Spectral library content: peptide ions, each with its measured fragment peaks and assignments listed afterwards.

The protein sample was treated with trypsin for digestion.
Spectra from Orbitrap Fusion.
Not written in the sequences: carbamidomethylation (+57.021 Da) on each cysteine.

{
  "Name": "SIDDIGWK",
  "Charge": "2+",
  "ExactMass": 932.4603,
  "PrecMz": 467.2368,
  "moz": [128.107, 129.102, 130.065, 130.086, 147.113, 159.092, 173.128, 201.123, 216.113, 229.118, 231.061, 244.108, 260.197, 288.171, 298.155, 314.135, 316.148, 316.167, 333.192, 344.145, 372.119, 390.213, 401.166, 451.917, 452.252, 485.203, 503.298, 559.252, 587.245, 618.324, 715.341, 716.328, 733.352, 846.431],
  "rel": [56, 36, 11, 37, 75, 120, 999, 97, 20, 13, 14, 34, 11, 14, 11, 20, 19, 15, 106, 43, 26, 169, 93, 29, 26, 28, 187, 33, 25, 65, 16, 11, 376, 12],
  "ion": ["", "y1-H2O", "", "y1-NH3", "y1", "Imm-W", "a2", "b2", "int GW-CO", "int ID", "int DD", "int GW", "", "", "", "", "b3", "y2-NH3", "y2", "int IDD", "", "y3", "int DDIG", "", "", "", "y4", "", "", "y5", "y6-H2O", "y6-NH3", "y6", "y7"]
}
Confidence in the match: 0.99

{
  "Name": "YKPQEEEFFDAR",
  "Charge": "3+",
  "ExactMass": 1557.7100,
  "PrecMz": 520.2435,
  "moz": [120.081, 129.102, 136.076, 149.045, 150.043, 158.092, 159.091, 167.055, 168.054, 175.119, 219.149, 221.084, 223.063, 224.063, 225.042, 226.043, 226.119, 229.130, 239.095, 240.095, 241.082, 246.156, 247.144, 272.172, 281.051, 282.051, 283.030, 284.030, 292.166, 299.061, 300.062, 301.059, 323.170, 326.966, 341.017, 342.017, 344.976, 345.976, 355.161, 356.070, 359.028, 360.028, 361.183, 382.207, 403.198, 415.036, 416.037, 434.047, 484.203, 488.277, 504.107, 508.252, 613.247, 655.320, 710.352, 766.346, 769.334, 784.362, 821.382, 904.405, 913.402, 1042.451],
  "rel": [163, 110, 57, 208, 55, 13, 10, 251, 77, 39, 11, 50, 68, 35, 30, 17, 60, 13, 76, 55, 14, 206, 12, 11, 175, 197, 12, 13, 32, 941, 999, 13, 13, 10, 17, 26, 141, 231, 28, 13, 100, 173, 91, 11, 11, 112, 459, 14, 32, 28, 18, 109, 28, 82, 11, 13, 10, 48, 12, 27, 19, 13],
  "ion": ["Imm-F", "", "Imm-Y", "", "", "y1-NH3", "", "", "", "y1", "", "", "", "", "", "", "", "y2-NH3", "", "", "", "y2", "", "", "", "", "", "", "b2", "", "", "", "", "", "", "", "", "", "", "", "", "", "y3", "", "", "", "", "", "", "", "", "y4", "", "y5", "", "y6-H2O", "", "y6", "", "b7", "y7", "y8"]
}
Confidence in the match: 0.99

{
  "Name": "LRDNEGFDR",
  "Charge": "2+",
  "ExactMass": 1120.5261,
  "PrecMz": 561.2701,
  "moz": [120.081, 122.209, 127.086, 127.573, 127.911, 129.102, 129.429, 147.975, 147.983, 148.018, 148.028, 148.036, 148.045, 148.053, 148.062, 148.070, 148.079, 148.088, 148.108, 148.117, 148.126, 148.134, 148.144, 148.152, 148.161, 148.170, 148.178, 148.187, 148.196, 148.204, 148.213, 148.230, 148.282, 156.607, 158.056, 158.092, 164.584, 175.119, 178.024, 194.087, 205.263, 253.166, 255.109, 270.192, 273.119, 287.996, 288.202, 290.146, 331.100, 368.193, 374.160, 385.219, 429.825, 437.214, 475.790, 494.235, 496.215, 499.262, 504.729, 519.345, 543.753, 544.246, 552.267, 552.758, 597.171, 600.312, 622.428, 623.282, 628.305, 685.327, 720.295, 737.321, 763.396, 804.401, 815.362, 832.390, 834.340, 852.347, 875.434, 897.573, 947.421, 965.433, 991.422],
  "rel": [108, 34, 53, 25, 24, 41, 37, 35, 34, 39, 46, 59, 52, 77, 96, 137, 244, 368, 307, 185, 120, 83, 70, 55, 82, 50, 46, 45, 36, 54, 33, 29, 36, 34, 50, 144, 41, 999, 36, 37, 39, 368, 80, 155, 178, 39, 75, 42, 41, 45, 39, 105, 54, 71, 45, 345, 148, 81, 49, 39, 102, 86, 110, 286, 46, 123, 48, 75, 156, 232, 76, 345, 65, 145, 54, 170, 89, 680, 104, 42, 909, 200, 152],
  "ion": ["Imm-F", "", "", "", "", "", "", "", "", "", "", "", "", "", "", "", "", "", "", "", "", "", "", "", "", "", "", "", "", "", "", "", "", "", "", "y1-NH3", "", "y1", "", "", "", "b2-NH3", "", "b2", "y2-NH3", "", "", "y2", "", "b3-NH3", "", "b3", "", "y3", "", "y4", "y8-NH3²⁺", "b4", "y8²⁺", "", "", "", "precursor-H2O²⁺", "precursor-NH3²⁺", "", "a5", "", "y5", "b5", "b6", "y6-NH3", "y6", "", "a7", "b7-NH3", "b7", "y7-H2O", "y7", "", "", "b8", "", "y8-NH3"]
}
Confidence in the match: 0.99